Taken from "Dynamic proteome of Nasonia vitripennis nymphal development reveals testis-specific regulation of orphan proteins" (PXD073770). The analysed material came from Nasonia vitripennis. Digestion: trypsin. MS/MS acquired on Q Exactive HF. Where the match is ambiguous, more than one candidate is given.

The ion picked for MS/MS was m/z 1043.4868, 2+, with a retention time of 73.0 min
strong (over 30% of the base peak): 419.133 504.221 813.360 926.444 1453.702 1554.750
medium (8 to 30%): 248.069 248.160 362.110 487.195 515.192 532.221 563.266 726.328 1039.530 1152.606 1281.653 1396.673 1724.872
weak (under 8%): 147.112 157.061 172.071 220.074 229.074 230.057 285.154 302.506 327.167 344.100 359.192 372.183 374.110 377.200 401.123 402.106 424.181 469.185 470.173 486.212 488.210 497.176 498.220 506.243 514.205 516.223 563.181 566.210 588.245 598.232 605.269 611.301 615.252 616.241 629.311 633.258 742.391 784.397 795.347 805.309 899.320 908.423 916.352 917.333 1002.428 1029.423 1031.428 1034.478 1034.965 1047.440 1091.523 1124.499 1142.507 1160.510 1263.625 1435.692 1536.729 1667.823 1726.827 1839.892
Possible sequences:
* C(+57.02)SNGITGDELLISYGEETK | 0.99
Precursor mass error: +0.9 ppm
Share of listed intensity explained: 89%
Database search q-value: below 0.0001
From protein: Gamma-interferon inducible lysosomal thiol reductase (100121049, A0A7M7G873)
Protein positions: 149-167
Organism: Nasonia vitripennis
Observed mass: 2084.959 Da
Order not fixed by the main ion series: C1-S2
Fragment annotation: 147.112: y1, 172.071: internal NG, 220.074: a2, 230.057: b2-18, 248.069: b2, 248.160: y2, 285.154: internal NGI, 344.100: b3-18, 359.192: y3-18, 362.110: b3, 377.200: y3, 401.123: b4-18, 402.106: b4-17, 419.133: b4, 504.221: a5, 506.243: y4, 514.205: b5-18, 515.192: b5-17, 532.221: b5, 563.266: y5, 605.269: a6, 615.252: b6-18, 616.241: b6-17, 633.258: b6, 726.328: y6, 795.347: y7-18, 805.309: b8, 813.360: y7, 908.423: y8-18, 916.352: b9-18, 917.333: b9-17, 926.444: y8, 1029.423: b10-18, 1034.478: prec-18^2, 1034.965: prec-17^2, 1039.530: y9, 1047.440: b10, 1142.507: b11-18, 1152.606: y10, 1160.510: b11, 1263.625: y11-18, 1281.653: y11, 1396.673: y12, 1435.692: y13-18, 1453.702: y13, 1536.729: y14-18, 1554.750: y14, 1667.823: y15, 1724.872: y16